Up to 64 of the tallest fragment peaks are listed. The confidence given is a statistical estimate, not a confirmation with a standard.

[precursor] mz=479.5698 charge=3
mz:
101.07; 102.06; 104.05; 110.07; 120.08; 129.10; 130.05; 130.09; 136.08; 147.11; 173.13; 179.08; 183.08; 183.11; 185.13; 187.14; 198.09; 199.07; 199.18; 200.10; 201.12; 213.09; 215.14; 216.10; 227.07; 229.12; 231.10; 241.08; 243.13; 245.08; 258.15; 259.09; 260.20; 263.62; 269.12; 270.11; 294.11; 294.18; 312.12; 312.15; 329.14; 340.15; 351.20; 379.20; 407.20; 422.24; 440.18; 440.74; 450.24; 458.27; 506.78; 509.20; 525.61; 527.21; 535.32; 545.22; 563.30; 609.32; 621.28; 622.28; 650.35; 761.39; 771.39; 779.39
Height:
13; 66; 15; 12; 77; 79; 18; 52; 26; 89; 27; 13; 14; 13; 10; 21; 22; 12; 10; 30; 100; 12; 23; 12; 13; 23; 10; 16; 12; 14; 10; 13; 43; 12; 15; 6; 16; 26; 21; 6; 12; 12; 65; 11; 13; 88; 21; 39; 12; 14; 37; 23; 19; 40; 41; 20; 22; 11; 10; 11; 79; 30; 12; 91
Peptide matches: {"EEAQSLEDLAGFK": 0.99}
Modifications: none
Chemical formula: C62H97N15O24
Monoisotopic mass: 1435.6831 Da
Precursor mass error: +3.1 ppm
Matched intensity: 71%
Observed mass: 1435.688 Da
Stretches of unproven order: A3-S5
Matched peaks:
| m/z | ion |
|---|---|
| 201.12 | internal-SL |
| 779.39 | y7 |
| 147.11 | y1 |
| 422.24 | y4 |
| 650.35 | y6 |
| 129.10 | y1-18 |
| 120.08 | imm. F |
| 102.06 | a1 |
| 351.20 | y3 |
| 130.09 | y1-17 |
| 535.32 | y5 |
| 527.21 | b5-18 |
| 761.39 | y7-18 |
| 200.10 | internal-AQ |
| 173.13 | internal-SL-28 |
| 294.18 | y2 |
| 229.12 | internal-DL |
| 215.14 | internal-LE-28 |
| 198.09 | internal-QS-18 |
| 312.12 | b3-18 |
| 440.18 | b4-18 |
| 545.22 | b5 |
| 241.08 | b2-18 |
| 245.08 | internal-ED |
| 183.11 | internal-SL-18 |
| 227.07 | internal-ED-18 |
| 101.07 | imm. Q |
| 259.09 | b2 |
| 243.13 | internal-LE |
| 329.14 | internal-EAQ |
| 216.10 | internal-QS |
| 185.13 | internal-LA |
| 231.10 | a2 |

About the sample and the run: The specimen is from Homo sapiens. Proteomes of microdissected cells from formalin-fixed paraffin-embedded human colorectal normal mucosa, adenoma and cancer were compared. The design supports comparison of disease groups across patients, with several runs per patient sample. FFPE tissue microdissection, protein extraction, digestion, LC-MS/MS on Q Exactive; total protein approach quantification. Conditions of this sample: material: colorectal tissue, microdissected cells (FFPE); clinical group: cancer. The enzyme used for digestion was trypsin. Fragmented using HCD.